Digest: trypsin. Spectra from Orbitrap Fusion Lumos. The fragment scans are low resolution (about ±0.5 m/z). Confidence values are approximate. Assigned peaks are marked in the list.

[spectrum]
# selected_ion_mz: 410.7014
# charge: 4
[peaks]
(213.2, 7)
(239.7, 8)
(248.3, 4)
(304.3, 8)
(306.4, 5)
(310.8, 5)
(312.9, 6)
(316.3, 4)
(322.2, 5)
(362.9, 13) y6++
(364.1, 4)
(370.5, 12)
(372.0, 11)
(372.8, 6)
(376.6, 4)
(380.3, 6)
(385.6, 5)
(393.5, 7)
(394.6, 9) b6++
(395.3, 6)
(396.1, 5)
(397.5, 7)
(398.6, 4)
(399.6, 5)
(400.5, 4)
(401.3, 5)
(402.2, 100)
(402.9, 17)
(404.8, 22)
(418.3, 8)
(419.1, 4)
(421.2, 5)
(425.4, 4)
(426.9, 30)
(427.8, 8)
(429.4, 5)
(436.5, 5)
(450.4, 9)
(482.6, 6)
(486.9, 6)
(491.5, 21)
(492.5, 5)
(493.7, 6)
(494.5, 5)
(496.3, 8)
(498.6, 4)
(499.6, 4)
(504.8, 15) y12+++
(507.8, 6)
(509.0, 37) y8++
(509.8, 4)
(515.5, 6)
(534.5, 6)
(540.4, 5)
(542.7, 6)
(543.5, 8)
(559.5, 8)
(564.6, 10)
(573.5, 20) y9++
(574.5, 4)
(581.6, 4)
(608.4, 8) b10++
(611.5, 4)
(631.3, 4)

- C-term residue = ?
  Arginine, R.

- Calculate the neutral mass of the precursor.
  Evaluating 4 × (m/z − 1.00728) gives 1638.776 Da.

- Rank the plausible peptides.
  KNHDEYEIADHLR
Confidence: 99%

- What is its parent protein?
  Glutamate decarboxylase (SELMODRAFT_444651, D8SBV2), residues 383 to 395; number of other genes with the same peptide: 1.